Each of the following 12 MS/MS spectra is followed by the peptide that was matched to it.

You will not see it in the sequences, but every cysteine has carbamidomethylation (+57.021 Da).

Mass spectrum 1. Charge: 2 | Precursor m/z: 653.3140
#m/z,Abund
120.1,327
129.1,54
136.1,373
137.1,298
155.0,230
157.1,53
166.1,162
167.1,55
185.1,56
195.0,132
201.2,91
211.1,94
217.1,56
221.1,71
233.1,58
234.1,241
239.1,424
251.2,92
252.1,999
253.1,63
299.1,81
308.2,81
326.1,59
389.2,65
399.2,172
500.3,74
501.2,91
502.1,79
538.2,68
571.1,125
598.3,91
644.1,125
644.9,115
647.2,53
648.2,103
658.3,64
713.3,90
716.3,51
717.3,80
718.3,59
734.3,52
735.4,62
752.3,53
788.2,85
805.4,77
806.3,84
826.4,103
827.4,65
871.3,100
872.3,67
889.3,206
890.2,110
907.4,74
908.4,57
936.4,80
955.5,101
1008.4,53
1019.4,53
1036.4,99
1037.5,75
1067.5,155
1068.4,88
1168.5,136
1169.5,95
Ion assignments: {"252.1": "y2", "239.1": "b2", "120.1": "imm. F", "234.1": "y2-H2O", "155.0": "y1", "889.3": "b8-H2O", "399.2": "y3", "1067.5": "y9", "1168.5": "y10", "644.1": "parent-H2O²⁺", "890.2": "b8-H2O M+1", "648.2": "b5", "1036.4": "b9-H2O", "1169.5": "y10 M+1", "211.1": "a2", "501.2": "b4", "1068.4": "y9 M+1", "788.2": "b7-H2O", "806.3": "b7", "717.3": "b6-H2O", "936.4": "y8", "805.4": "y7", "1037.5": "b9-H2O M+1", "500.3": "y4", "907.4": "b8", "221.1": "b2-H2O", "658.3": "y6", "735.4": "b6"}
Suggested sequence: HTMMFSATFPK(+8.01) (prob. 99%)

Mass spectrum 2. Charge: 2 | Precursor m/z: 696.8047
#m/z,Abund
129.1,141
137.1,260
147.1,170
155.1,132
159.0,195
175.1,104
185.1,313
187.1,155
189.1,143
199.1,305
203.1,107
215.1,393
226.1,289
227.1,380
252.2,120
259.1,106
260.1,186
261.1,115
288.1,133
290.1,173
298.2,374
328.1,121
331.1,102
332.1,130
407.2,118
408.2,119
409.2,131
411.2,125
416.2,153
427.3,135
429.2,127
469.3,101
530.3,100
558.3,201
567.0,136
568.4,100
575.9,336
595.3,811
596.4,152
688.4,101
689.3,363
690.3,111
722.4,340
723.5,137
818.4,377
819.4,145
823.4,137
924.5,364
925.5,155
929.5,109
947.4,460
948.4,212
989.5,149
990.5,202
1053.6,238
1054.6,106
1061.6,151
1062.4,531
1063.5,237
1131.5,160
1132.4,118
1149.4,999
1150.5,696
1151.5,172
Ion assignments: {"1149.4": "y9", "1150.5": "y9 M+1", "1062.4": "y8", "947.4": "y7", "818.4": "y6", "298.2": "y2", "689.3": "y5", "185.1": "y1", "226.1": "b3-H2O", "1063.5": "y8 M+1", "948.4": "y7 M+1", "558.3": "y4", "1131.5": "y9-H2O", "819.4": "y6 M+1", "427.3": "y3", "409.2": "y3-H2O", "690.3": "y5 M+1", "331.1": "b4"}
Suggested sequence: GSVSDEEMMELR(+10.01) (prob. 99%)

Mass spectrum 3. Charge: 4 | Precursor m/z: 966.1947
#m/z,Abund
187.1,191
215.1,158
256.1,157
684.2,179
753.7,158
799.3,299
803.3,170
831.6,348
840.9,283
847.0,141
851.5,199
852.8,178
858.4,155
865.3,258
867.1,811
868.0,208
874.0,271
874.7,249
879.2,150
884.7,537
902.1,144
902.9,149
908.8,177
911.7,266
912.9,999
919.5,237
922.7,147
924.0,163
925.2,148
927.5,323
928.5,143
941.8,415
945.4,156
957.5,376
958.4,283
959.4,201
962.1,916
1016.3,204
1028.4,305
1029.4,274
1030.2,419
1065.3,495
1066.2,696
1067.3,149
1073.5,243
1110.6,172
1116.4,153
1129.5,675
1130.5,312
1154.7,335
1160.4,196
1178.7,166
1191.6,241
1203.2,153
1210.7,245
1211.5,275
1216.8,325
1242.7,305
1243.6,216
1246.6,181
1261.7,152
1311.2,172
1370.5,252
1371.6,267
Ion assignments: {"962.1": "parent-H2O⁴⁺", "867.1": "y16²⁺", "1129.5": "y10", "884.7": "y24³⁺", "1065.3": "b19²⁺", "1030.2": "y28³⁺", "831.6": "b22³⁺", "1154.7": "y31³⁺", "1216.8": "y33³⁺", "927.5": "y8", "1130.5": "y10 M+1", "1028.4": "y9", "1242.7": "y11", "799.3": "y7", "1211.5": "b11", "1371.6": "y13 M+1", "1370.5": "y13", "1073.5": "y29³⁺", "1243.6": "y11 M+1", "1160.4": "b32³⁺", "187.1": "a2", "1246.6": "b22²⁺", "684.2": "y6", "803.3": "a8", "1178.7": "b21²⁺", "215.1": "b2", "256.1": "y2", "1116.4": "y30³⁺", "928.5": "y8 M+1", "847.0": "b15²⁺"}
Suggested sequence: VDGEDEEGK(+8.01)EDGR(+10.01)EEGK(+8.01)EDPEK(+8.01)GALTTQDENGQTK(+8.01) (prob. 99%)

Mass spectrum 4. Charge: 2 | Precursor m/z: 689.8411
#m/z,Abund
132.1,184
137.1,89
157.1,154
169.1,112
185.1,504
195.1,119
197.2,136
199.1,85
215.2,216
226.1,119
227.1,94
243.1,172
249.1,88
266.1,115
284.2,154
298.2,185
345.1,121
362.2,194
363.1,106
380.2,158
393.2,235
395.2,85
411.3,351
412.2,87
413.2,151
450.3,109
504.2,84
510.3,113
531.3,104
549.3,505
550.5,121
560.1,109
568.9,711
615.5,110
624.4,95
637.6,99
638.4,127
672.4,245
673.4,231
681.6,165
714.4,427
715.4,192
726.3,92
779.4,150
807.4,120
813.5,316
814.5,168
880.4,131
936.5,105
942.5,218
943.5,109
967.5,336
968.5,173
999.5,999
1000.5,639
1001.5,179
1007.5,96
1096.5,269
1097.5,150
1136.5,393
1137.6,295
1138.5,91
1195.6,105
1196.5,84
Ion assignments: {"999.5": "y9", "568.9": "y10²⁺", "1000.5": "y9 M+1", "185.1": "y1", "714.4": "y6", "1136.5": "y10", "411.3": "y3", "813.5": "y7", "1137.6": "y10 M+1", "393.2": "y3-H2O", "942.5": "y8", "215.2": "a2", "362.2": "b3-H2O", "715.4": "y6 M+1", "243.1": "b2", "814.5": "y7 M+1", "380.2": "b3", "226.1": "b2-NH3", "510.3": "y4", "943.5": "y8 M+1", "412.2": "y3 M+1"}
Suggested sequence: NQHGEVGFVPER(+10.01) (prob. 99%)

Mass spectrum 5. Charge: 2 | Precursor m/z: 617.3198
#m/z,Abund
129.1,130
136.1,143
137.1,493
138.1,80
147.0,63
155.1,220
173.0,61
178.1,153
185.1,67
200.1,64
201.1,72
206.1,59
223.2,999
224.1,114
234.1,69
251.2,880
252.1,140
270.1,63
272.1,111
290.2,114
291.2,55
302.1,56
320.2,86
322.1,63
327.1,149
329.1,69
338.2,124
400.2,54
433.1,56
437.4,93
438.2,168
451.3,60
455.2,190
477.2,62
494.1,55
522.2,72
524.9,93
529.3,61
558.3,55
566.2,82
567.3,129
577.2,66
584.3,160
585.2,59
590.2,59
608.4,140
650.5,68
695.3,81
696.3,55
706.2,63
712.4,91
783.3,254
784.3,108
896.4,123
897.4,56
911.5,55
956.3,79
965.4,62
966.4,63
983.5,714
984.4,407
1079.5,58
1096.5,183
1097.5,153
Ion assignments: {"223.2": "a2", "251.2": "b2", "983.5": "y9", "137.1": "y1-H2O", "984.4": "y9 M+1", "783.3": "y7", "155.1": "y1", "455.2": "y4", "1096.5": "y10", "438.2": "y4-NH3", "584.3": "y5", "1097.5": "y10 M+1", "327.1": "y3", "608.4": "parent-H2O²⁺", "567.3": "y5-NH3", "338.2": "b3", "896.4": "y8", "784.3": "y7 M+1", "712.4": "y6", "320.2": "b3-H2O", "566.2": "y5-H2O", "695.3": "y6-NH3", "522.2": "b5", "234.1": "b2-NH3", "650.5": "b6", "270.1": "y2", "966.4": "y9-NH3", "965.4": "y9-H2O", "451.3": "b4", "585.2": "y5 M+1", "433.1": "b4-H2O", "897.4": "y8 M+1"}
Suggested sequence: HLSIAQEQGDK(+8.01) (prob. 99%)

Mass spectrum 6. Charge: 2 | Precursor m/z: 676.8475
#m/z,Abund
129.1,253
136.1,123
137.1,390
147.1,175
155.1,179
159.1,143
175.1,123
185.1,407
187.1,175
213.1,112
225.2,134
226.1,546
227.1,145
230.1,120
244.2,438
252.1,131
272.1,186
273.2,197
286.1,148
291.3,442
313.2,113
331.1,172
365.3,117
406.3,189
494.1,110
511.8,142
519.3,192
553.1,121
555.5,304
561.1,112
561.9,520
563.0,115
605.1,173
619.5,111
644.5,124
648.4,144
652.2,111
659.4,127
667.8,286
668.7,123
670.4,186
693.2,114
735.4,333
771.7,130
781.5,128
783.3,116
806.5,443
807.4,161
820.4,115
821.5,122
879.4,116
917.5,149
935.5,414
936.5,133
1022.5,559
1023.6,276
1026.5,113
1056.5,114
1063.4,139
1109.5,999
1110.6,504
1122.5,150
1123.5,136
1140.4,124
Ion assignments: {"1109.5": "y10", "1022.5": "y9", "226.1": "b3-H2O", "1110.6": "y10 M+1", "806.5": "y7", "291.3": "y2", "244.2": "b3", "935.5": "y8", "137.1": "y1-H2O", "735.4": "y6", "555.5": "y10²⁺", "667.8": "parent-H2O²⁺", "1023.6": "y9 M+1", "273.2": "y2-H2O", "519.3": "y4", "406.3": "y3", "155.1": "y1", "605.1": "y11²⁺", "331.1": "b4", "807.4": "y7 M+1", "917.5": "y8-H2O", "648.4": "y5", "511.8": "y9²⁺", "936.5": "y8 M+1", "313.2": "b4-H2O"}
Suggested sequence: GSVSSEASELDK(+8.01)K(+8.01) (prob. 99%)

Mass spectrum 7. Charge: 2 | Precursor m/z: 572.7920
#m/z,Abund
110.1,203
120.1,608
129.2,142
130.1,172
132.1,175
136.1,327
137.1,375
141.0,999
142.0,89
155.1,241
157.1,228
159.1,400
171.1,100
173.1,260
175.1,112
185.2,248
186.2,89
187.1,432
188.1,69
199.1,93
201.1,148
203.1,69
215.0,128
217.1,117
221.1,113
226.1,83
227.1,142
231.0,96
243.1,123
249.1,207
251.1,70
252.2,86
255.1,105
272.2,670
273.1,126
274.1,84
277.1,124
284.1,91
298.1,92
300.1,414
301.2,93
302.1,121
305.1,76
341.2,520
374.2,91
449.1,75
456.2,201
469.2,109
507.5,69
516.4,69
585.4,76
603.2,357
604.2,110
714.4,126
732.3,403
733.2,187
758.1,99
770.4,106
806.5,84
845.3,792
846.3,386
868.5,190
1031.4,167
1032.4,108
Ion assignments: {"845.3": "y7", "272.2": "a2", "120.1": "imm. F", "341.2": "y3", "300.1": "b2", "732.3": "y6", "159.1": "imm. W", "846.3": "y7 M+1", "137.1": "y1-H2O", "603.2": "y5", "155.1": "y1", "456.2": "y4", "733.2": "y6 M+1", "1031.4": "y8", "302.1": "y5²⁺", "604.2": "y5 M+1", "1032.4": "y8 M+1", "284.1": "y2", "585.4": "y5-H2O", "516.4": "y8²⁺"}
Suggested sequence: LWIEFDGEK(+8.01) (prob. 99%)

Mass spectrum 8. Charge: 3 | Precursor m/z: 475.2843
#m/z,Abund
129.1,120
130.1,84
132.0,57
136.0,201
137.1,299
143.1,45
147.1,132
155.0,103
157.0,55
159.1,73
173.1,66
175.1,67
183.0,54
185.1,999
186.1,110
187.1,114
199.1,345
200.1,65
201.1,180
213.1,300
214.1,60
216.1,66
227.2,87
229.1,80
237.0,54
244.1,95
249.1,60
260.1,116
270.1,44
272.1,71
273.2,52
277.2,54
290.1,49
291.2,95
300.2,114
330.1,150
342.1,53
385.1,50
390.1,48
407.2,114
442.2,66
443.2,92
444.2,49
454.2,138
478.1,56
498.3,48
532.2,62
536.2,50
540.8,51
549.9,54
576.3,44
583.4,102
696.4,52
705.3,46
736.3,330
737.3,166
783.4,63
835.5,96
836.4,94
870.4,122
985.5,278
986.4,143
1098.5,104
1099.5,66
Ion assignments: {"185.1": "a2", "213.1": "b2", "137.1": "y1-H2O", "985.5": "y8", "136.0": "imm. Y", "986.4": "y8 M+1", "454.2": "y3", "870.4": "y7", "1098.5": "y9", "155.0": "y1", "583.4": "y4", "291.2": "y2", "1099.5": "y9 M+1", "783.4": "y6", "549.9": "y9²⁺", "696.4": "y5", "540.8": "y9-H2O²⁺", "536.2": "b5-H2O"}
Suggested sequence: IVLLDSSLEYK(+8.01)K(+8.01) (prob. 99%)

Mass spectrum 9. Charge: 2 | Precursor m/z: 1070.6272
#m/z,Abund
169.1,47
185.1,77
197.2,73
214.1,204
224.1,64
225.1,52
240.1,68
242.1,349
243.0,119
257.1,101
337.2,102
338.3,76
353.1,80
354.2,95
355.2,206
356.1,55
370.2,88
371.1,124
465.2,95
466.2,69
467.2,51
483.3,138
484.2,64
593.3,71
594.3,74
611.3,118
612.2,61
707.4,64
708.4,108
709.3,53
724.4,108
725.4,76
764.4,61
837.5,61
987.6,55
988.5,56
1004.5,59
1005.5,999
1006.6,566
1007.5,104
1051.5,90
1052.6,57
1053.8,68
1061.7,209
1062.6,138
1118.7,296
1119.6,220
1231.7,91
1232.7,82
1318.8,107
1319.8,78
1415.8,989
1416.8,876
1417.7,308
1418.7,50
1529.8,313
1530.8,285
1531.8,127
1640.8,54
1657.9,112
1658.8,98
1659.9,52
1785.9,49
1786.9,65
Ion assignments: {"1005.5": "y9", "1415.8": "y13", "1006.6": "y9 M+1", "242.1": "y2 or b2", "1529.8": "y14", "1118.7": "y10", "1530.8": "y14 M+1", "1119.6": "y10 M+1", "1061.7": "parent-H2O²⁺", "355.2": "y3 or b3", "214.1": "a2", "483.3": "y4 or b4", "611.3": "y5 or b5", "1657.9": "y15 or b15", "724.4": "y6", "708.4": "b6-NH3 or y13²⁺", "1318.8": "y12", "337.2": "b3-H2O or y3-H2O", "465.2": "b4-H2O or y4-H2O", "1231.7": "y11", "1232.7": "b11", "1319.8": "y12 M+1", "185.1": "y1", "837.5": "y7", "1004.5": "b9-H2O", "988.5": "y9-NH3", "987.6": "y9-H2O"}
Suggested sequence: QIIQQNPSLLPALLQQIGR(+10.01) (prob. 95%)

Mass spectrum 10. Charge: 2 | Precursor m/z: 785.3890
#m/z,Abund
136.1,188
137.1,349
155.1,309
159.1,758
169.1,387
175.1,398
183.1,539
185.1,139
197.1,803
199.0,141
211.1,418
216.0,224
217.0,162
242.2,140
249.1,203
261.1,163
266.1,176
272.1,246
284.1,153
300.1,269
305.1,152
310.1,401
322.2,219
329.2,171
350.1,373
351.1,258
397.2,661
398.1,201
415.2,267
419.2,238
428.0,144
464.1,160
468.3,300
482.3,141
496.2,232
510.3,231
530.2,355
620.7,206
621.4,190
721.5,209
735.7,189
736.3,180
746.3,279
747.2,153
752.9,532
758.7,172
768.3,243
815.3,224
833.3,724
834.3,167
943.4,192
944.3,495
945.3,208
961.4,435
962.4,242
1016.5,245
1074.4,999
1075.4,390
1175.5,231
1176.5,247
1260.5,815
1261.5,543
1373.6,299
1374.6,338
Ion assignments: {"1074.4": "y9", "1260.5": "y10", "197.1": "b2", "159.1": "imm. W", "833.3": "y7", "1261.5": "y10 M+1", "944.3": "y8-NH3", "961.4": "y8", "310.1": "b3", "1075.4": "y9 M+1", "169.1": "a2", "530.2": "y4", "137.1": "y1-H2O", "155.1": "y1", "468.3": "a4", "1373.6": "y11", "746.3": "y6", "415.2": "y3", "962.4": "y8 M+1", "496.2": "b4", "815.3": "y7-H2O", "945.3": "y8-NH3 M+1", "943.4": "y8-H2O", "736.3": "y12²⁺", "266.1": "y2-H2O", "834.3": "y7 M+1", "747.2": "y6 M+1", "284.1": "y2"}
Suggested sequence: VPLWLQSSEDMEK(+8.01) (prob. 99%)

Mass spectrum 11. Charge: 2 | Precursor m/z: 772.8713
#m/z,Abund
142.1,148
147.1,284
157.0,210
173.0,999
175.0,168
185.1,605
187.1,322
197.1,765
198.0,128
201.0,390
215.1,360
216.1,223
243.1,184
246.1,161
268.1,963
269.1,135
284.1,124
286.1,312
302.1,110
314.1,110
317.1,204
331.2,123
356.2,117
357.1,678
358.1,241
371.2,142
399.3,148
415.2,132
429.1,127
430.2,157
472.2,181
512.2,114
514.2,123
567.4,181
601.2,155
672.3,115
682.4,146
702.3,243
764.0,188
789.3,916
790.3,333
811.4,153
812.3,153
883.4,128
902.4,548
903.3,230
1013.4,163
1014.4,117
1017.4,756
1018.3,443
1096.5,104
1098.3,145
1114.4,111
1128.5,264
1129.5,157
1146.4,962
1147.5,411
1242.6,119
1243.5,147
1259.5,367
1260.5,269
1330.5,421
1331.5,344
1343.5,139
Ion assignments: {"268.1": "b3-H2O", "1146.4": "y10", "789.3": "y7", "197.1": "b2-H2O", "1017.4": "y9", "357.1": "y3", "185.1": "y1", "902.4": "y8", "1018.3": "y9 M+1", "1330.5": "y12", "1147.5": "y10 M+1", "1259.5": "y11", "215.1": "b2", "1331.5": "y12 M+1", "790.3": "y7 M+1", "187.1": "a2", "286.1": "b3", "1260.5": "y11 M+1", "702.3": "y6", "358.1": "y3 M+1", "903.3": "y8 M+1", "764.0": "parent-H2O²⁺", "472.2": "y4", "601.2": "y5", "399.3": "b4", "371.2": "a4"}
Suggested sequence: ITALEDISTEDGDR(+10.01) (prob. 99%)

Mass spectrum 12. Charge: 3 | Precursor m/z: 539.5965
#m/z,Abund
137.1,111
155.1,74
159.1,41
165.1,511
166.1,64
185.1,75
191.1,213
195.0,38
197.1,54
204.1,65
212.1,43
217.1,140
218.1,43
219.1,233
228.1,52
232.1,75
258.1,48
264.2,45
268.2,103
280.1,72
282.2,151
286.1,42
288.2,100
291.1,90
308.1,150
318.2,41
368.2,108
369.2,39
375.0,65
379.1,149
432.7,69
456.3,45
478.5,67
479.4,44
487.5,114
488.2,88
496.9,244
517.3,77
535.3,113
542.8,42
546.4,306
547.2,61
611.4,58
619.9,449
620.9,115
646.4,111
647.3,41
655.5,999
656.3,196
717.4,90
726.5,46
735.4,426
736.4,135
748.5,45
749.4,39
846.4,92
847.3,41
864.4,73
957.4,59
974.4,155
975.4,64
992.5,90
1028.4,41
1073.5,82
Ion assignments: {"655.5": "y11²⁺", "619.9": "y10²⁺", "735.4": "y12²⁺ or y6", "546.4": "y9²⁺", "496.9": "y8²⁺", "282.2": "y2", "308.1": "b2", "379.1": "b3", "535.3": "y4", "646.4": "y11-H2O²⁺ or y5-H2O", "368.2": "y6²⁺ or b6-H2O²⁺", "268.2": "y4²⁺", "846.4": "y7-H2O", "291.1": "b2-NH3", "992.5": "y8", "488.2": "y8-NH3²⁺ or y8-H2O²⁺", "517.3": "y4-H2O", "185.1": "y1", "864.4": "y7", "280.1": "a2", "264.2": "y2-H2O", "847.3": "y7-H2O M+1"}
Suggested sequence: FCAFVQEAESR(+10.01)PR(+10.01) (prob. 99%)

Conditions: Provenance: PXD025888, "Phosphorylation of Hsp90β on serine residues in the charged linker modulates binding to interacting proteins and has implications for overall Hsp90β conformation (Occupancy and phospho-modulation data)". Sample source (organism): Homo sapiens. Instrument of acquisition: Orbitrap Fusion. Fragment masses are of low resolution, good to about 0.5 m/z.